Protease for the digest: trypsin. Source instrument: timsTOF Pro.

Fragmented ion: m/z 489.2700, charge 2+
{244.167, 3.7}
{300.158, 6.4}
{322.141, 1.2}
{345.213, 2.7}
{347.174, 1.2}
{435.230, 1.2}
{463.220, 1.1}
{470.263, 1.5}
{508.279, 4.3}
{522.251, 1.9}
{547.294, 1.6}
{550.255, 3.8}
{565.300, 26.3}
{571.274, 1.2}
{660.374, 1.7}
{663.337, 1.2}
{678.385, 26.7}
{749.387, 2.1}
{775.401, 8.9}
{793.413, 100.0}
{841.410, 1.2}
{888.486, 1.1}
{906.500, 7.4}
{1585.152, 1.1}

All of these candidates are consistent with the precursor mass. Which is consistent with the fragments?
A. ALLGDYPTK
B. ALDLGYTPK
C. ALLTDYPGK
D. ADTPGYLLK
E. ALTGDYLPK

The answer is B.

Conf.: confident, 99%
Annotation:
m/z 244.167: y2
m/z 345.213: y3
m/z 508.279: y4
m/z 565.300: y5
m/z 678.385: y6
m/z 793.413: y7
m/z 906.500: y8
m/z 300.158: b3
m/z 470.263: b5
m/z 547.294: y5-H2O
m/z 660.374: y6-H2O
m/z 775.401: y7-H2O
m/z 888.486: y8-H2O
m/z 322.141: int. GYT